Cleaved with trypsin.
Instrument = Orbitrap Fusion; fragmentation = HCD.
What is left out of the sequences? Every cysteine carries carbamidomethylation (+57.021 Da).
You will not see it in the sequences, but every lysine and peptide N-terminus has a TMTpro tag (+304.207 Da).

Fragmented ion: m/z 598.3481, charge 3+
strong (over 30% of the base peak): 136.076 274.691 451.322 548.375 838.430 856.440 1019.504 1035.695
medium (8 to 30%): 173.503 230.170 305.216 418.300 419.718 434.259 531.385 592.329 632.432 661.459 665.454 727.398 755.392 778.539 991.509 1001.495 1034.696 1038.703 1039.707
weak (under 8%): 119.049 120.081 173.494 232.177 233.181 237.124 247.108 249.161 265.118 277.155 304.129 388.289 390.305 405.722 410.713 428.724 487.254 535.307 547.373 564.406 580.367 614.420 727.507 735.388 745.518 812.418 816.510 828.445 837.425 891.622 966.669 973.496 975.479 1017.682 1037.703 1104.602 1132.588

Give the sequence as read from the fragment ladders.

A neutral mass of 1792.022 Da follows from the precursor at m/z 598.3481 with charge 3+.

y series, read from the C-terminus, starting from water plus a proton (19.018):
y1 451.322: +432.304 = K(+304.21)
y2 548.375: +97.053 = P
y3 661.459: +113.084 = L/I
End of the y ladder to MH+: 1131.57 = residues left unassigned

b ladder from the N-terminus, baseline proton = 1.007:
b1 434.259: +433.252 = E with the terminal +304.21
b2 535.307: +101.048 = T
b3 592.329: +57.022 = G
b4 755.392: +163.063 = Y
b5 856.440: +101.048 = T
b6 1019.504: +163.064 = Y
b7 1132.588: +113.084 = L/I
Last b ion to whole peptide (MH+, less water): 642.43 = residues left unassigned

Result: ETGYTYILPK, 1792.027 Da (calculated). The steps do not tell L from I, so the letters chosen there are not shown by the ladders.

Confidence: 99%
Marked peaks: 451.322 y1; 548.375 y2; 274.691 y2^2; 661.459 y3; 434.259 b1; 535.307 b2; 592.329 b3; 755.392 b4; 856.440 b5; 1019.504 b6; 1132.588 b7; 838.430 b5-18; 1001.495 b6-18; 727.398 a4; 828.445 a5; 991.509 a6; 237.124 YT-28 internal; 247.108 YT-18 internal; 249.161 YI-28 internal; 265.118 YT internal; 277.155 YI internal; 136.076 Y immonium; 305.216 whole tag